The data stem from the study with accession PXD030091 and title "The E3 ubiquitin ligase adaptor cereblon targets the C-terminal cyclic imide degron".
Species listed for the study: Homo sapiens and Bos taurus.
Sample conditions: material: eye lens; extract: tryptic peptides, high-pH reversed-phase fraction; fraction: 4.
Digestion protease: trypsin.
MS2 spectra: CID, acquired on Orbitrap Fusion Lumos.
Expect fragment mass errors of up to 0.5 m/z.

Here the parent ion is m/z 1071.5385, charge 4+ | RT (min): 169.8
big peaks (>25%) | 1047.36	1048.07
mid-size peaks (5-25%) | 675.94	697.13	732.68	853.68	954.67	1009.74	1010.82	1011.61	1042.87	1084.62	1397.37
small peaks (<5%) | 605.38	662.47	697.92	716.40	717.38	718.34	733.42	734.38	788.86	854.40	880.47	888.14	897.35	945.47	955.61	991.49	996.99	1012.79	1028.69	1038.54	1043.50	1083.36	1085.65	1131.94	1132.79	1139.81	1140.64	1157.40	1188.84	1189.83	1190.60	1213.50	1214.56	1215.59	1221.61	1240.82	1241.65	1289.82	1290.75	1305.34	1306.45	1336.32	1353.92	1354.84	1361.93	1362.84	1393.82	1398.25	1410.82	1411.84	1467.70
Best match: [+229.1629]-LFDQFFGEHLLESDLFPASTSLS[+79.9663]PFYLRPPSFLR
Certainty: likely, 75%
Runners-up: [+229.1629]-LFDQFFGEHLLESDLFPASTSLSPFY[+79.9663]LRPPSFLR, unlikely, 10%; [+229.1629]-LFDQFFGEHLLESDLFPAS[+79.9663]TSLSPFYLRPPSFLR, unlikely, 5%; [+229.1629]-LFDQFFGEHLLESDLFPASTS[+79.9663]LSPFYLRPPSFLR, unlikely, 5%
The site of the modification is ambiguous.
From protein: Alpha-crystallin B chain (CRYAB, P02510)
Species: Bos taurus
Peaks accounted for (best match): 605.38 = b3, 675.94 = b9^2+, 697.13 = y11^2+, 732.68 = b10^2+, 733.42 = b4, 734.38 = b4 isotope, 788.86 = b11^2+, 954.67 = b14^2+, 1009.74 = y18-98^2+ or y17^2+, 1047.36 = parent-98^4+, 1083.36 = y19-98^2+, 1084.62 = b7 or b16^2+, 1139.81 = y20-98^2+, 1188.84 = y20^2+, 1213.50 = b8, 1214.56 = b8 isotope, 1240.82 = y22-98^2+, 1289.82 = y22^2+, 1305.34 = y23-98^2+, 1361.93 = y24-98^2+, 1362.84 = b22^2+, 1397.37 = b23-98^2+, 1410.82 = y24^2+